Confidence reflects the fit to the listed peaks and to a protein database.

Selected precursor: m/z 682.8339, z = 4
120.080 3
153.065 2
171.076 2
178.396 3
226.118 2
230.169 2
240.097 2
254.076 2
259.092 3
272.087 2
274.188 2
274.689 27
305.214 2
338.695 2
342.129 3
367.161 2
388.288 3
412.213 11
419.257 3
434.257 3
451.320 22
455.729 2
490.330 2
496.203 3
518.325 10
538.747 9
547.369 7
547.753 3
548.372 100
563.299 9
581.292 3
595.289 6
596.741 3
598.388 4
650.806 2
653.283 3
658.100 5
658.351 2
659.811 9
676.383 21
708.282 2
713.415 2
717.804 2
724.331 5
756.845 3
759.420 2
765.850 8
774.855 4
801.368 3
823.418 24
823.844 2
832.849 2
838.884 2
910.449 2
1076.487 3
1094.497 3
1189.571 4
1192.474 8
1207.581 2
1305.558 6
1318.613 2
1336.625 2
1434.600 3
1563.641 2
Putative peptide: [TMTpro]-EELM[Oxidation]SS[Phospho]DLEETAGSTSIPK[TMTpro]
Confidence: 98%
Lower-ranked matches: -
Modified residues: a TMTpro tag on the N-terminus, oxidation on M4, phosphorylation on S6 and a TMTpro tag on K19
Molecular formula: C99[13C]14H189N22[15N]4O46PS
Precursor error: +0.2 ppm
Share of listed intensity explained: 60%
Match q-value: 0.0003
Protein match: Nucleolar protein 56 (NOP56, O00567)
Position in protein: 515-533
Observed mass: 2727.306 Da
Order not fixed by the main ion series: S6-D7, T11-I17
Fragment assignments: 259.092 is int EE, 274.689 is y2++, 305.214 is whole tag, 434.257 is b1, 451.320 is y1, 548.372 is y2, 563.299 is b2, 676.383 is b3, 759.420 is b4-CH4SO, 823.418 is b4, 910.449 is b5, 1094.497 is b7-H3PO4, 1192.474 is b7, 1207.581 is b8-H3PO4, 1305.558 is b8, 1336.625 is b9-H3PO4, 1434.600 is b9, 1563.641 is b10

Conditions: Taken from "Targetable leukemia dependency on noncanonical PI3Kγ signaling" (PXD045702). The biological material was derived from Homo sapiens. Sample conditions: extract: phosphopeptide enrichment (Fe-NTA). Digestion protease: trypsin. Fragmentation: HCD; instrument: Orbitrap Fusion Lumos.